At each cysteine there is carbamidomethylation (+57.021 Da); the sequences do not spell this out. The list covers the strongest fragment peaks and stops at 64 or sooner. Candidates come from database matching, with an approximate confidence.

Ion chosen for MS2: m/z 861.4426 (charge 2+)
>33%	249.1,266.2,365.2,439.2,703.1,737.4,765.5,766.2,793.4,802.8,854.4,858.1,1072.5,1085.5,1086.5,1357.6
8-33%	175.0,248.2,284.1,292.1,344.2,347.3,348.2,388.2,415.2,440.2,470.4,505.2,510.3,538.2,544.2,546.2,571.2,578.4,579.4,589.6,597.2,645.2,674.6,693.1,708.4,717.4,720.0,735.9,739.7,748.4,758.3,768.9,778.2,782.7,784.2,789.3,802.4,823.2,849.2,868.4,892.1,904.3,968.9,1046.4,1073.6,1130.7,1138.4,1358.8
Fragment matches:
y2: 284.1
y5: 571.2
y12: 1357.6
b2: 266.2
b3: 365.2
b6: 708.4
b2-H2O: 248.2
b2-NH3: 249.1
b3-H2O: 347.3
b5-NH3: 544.2
b13++ or y13-H2O++: 720.0
y12 M+1: 1358.8
Candidate: QHVPVFISDQMVGHK - 90%
Modified residues: none
Monoisotopic mass: 1720.8719 Da
Explained intensity: 18%
Bonds covered: 5 of 14
Protein's organism: Trichodesmium erythraeum
Neutral mass: 1720.871 Da

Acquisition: The sample analysed here came from Trichodesmium erythraeum IMS101. Sample details: strain: IMS101. enzyme=trypsin. Measured on Orbitrap Fusion. Fragment masses are of low resolution, good to about 0.5 m/z.